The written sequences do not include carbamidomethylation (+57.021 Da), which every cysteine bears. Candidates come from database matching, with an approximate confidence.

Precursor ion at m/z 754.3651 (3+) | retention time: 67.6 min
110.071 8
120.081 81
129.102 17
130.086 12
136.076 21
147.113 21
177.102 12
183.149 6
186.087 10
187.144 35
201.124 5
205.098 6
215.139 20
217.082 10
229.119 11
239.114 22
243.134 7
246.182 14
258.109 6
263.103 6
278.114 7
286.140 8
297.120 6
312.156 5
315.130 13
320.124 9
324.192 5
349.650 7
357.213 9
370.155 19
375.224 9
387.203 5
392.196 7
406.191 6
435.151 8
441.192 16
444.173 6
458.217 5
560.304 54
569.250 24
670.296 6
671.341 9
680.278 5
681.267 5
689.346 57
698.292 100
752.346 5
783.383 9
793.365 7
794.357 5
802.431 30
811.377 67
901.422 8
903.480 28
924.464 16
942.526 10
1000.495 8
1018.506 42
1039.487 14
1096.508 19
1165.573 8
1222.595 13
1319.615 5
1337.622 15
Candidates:
1. THMAQEILDGFDTLEGQEVK - 0.99
Modifications: none; Chemical formula: C97H153N25O35S; Theoretical neutral mass: 2260.0682 Da; Mass error: +2.3 ppm; Share of listed intensity explained: 92%; Backbone bonds with an ion: 17 of 19; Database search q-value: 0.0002; Observed mass: 2260.073 Da; Order not shown by the fragments: T1-H2, G16-Q17
Fragment annotation: {"110.071": "imm H", "120.081": "imm F", "129.102": "y1-H2O", "130.086": "y1-NH3", "147.113": "y1", "177.102": "int(GF-CO)", "186.087": "int(GQ)", "187.144": "int(TL-CO)", "201.124": "int(LD-CO)", "205.098": "int(GF)", "215.139": "int(TL)", "217.082": "int(DT)", "229.119": "int(LD)", "239.114": "b2", "243.134": "int(EI)", "246.182": "y2", "258.109": "int(QE)", "263.103": "int(FD)", "286.140": "int(LDG)", "297.120": "int(EGQ-H2O)", "315.130": "int(EGQ)", "320.124": "int(DGF)", "349.650": "b6²⁺", "357.213": "y3-H2O", "370.155": "b3", "375.224": "y3", "406.191": "b7²⁺", "435.151": "int(DGFD)", "441.192": "b4", "444.173": "int(EGQE)", "560.304": "y5", "569.250": "b5", "670.296": "a6", "671.341": "y6-H2O", "680.278": "b6-H2O", "681.267": "b6-NH3", "689.346": "y6", "698.292": "b6", "783.383": "a7", "793.365": "b7-H2O", "794.357": "b7-NH3", "802.431": "y7", "811.377": "b7", "903.480": "y8", "924.464": "b8", "1000.495": "y9-H2O", "1018.506": "y9", "1039.487": "b9", "1096.508": "b10", "1165.573": "y10", "1222.595": "y11", "1319.615": "y12-H2O", "1337.622": "y12"}

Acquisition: The proteins had been digested by trypsin. Peptides were fragmented with HCD and the spectra were recorded on Orbitrap Exploris 480.